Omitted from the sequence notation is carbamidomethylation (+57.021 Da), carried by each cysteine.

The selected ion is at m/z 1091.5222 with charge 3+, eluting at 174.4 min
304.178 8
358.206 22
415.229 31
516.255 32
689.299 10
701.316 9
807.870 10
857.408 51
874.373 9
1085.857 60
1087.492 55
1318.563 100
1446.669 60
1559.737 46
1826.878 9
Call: FRPDAAQWDWQVNVIKSDELNANCGPGGK (prob. 90%)
Chemical formula: C143H214N42O45S | Monoisotopic mass: 3271.5469 Da | Protein: Peptidase M48 domain-containing protein (PP_0759, Q88PT9) | Residues: 99-127 | Protein's organism: Pseudomonas putida | Neutral mass: 3271.545 Da
Fragment annotation: y4 at 358.21, y5 at 415.23, y7 at 689.30, y9 at 874.37, y13 at 1318.56, y14 at 1446.67, y15 at 1559.74, b2 at 304.18, b4 at 516.26, b9 at 1087.49, b11++ at 701.32, b13++ at 807.87, b14++ at 857.41, b15 at 1826.88, prec-NH3+++ at 1085.86

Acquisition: In terms of species, the sample is from Pseudomonas putida KT2440. The peptides result from digestion with trypsin. Instrument used: LTQ Orbitrap XL.